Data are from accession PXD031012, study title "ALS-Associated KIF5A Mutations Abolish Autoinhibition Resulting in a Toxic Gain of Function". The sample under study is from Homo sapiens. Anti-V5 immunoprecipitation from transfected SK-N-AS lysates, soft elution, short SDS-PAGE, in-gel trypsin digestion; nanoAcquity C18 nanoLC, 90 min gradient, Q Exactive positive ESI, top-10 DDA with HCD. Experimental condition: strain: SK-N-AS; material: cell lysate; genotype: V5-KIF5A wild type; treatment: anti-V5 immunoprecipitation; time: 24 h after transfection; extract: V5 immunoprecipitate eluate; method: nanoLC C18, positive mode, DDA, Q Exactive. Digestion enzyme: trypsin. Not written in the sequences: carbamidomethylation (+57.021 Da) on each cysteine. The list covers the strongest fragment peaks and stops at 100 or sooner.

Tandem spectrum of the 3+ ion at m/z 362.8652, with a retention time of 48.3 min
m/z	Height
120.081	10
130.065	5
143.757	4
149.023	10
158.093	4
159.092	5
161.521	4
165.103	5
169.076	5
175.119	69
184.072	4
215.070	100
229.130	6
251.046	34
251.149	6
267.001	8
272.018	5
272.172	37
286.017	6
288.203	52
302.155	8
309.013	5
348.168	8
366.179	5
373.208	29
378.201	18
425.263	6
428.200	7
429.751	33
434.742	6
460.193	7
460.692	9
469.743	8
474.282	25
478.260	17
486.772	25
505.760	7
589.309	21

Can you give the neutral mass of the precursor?
That works out to 1085.574 Da: (m/z − 1.00728) × 3.

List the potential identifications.
1) NNLRDWLR	firm

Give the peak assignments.
ion	m/z
y1	175.12
y2	288.20
y3	474.28
y4	589.31
y5^2+	373.21
y6^2+	429.75
y7^2+	486.77
y1-NH3	158.09
y3-NH3^2+	229.13
y7-NH3^2+	478.26
W immonium	159.09

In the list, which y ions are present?
y1, y2, y3, y4, y5, y6 and y7.

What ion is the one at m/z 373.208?
For m/z 373.208, the assignment is y5^2+: the last 5 residues (RDWLR), charge 2+.

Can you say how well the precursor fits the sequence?
Calc. m/z 362.8650, error +0.7 ppm.

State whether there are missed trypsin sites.
Total missed: 1 (after R4).